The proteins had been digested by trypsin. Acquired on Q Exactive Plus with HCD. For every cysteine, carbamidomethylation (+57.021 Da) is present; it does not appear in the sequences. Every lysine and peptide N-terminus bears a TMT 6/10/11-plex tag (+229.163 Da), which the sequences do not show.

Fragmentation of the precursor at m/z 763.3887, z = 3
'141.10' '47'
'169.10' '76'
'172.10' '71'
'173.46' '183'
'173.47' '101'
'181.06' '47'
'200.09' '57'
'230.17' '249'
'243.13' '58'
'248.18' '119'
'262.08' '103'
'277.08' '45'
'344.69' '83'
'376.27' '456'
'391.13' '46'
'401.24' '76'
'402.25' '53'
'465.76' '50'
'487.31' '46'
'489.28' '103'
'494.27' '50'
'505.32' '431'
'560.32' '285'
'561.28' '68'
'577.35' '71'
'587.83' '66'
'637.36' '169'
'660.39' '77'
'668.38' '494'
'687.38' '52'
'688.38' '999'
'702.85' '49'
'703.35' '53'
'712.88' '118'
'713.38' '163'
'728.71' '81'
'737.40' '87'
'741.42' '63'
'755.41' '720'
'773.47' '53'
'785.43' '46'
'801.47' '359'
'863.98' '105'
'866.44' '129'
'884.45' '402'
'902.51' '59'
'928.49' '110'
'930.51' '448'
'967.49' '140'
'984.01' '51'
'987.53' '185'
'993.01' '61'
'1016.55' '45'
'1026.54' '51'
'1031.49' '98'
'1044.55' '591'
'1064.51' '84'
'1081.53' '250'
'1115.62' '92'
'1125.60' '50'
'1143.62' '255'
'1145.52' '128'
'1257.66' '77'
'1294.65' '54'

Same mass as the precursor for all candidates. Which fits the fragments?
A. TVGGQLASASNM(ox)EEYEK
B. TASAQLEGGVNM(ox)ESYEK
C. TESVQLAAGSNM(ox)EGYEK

TASAQLEGGVNM(ox)ESYEK (B). Count of matched b and y ions: 4 for A, 17 for B and 3 for C.

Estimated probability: 0.99
Fragment matches: intact tag = 230.17, internal-LE = 243.13, internal-NM(ox) = 262.08, internal-M(ox)E = 277.08, y1 = 376.27, internal-NM(ox)E = 391.13, b2 = 402.25, y2-H2O = 487.31, b3 = 489.28, y2 = 505.32, b4 = 560.32, a5 = 660.39, y3 = 668.38, b5 = 688.38, y4-H2O = 737.40, y4 = 755.41, a6 = 773.47, b6 = 801.47, y5-H2O = 866.44, y5 = 884.45, a7 = 902.51, b7 = 930.51, y6-CH4SO = 967.49, b8 = 987.53, a9 = 1016.55, b9-H2O = 1026.54, y6 = 1031.49, b9 = 1044.55, y7-CH4SO = 1081.53, a10 = 1115.62, b10-H2O = 1125.60, b10 = 1143.62, y7 = 1145.52, b11 = 1257.66, y10-CH4SO = 1294.65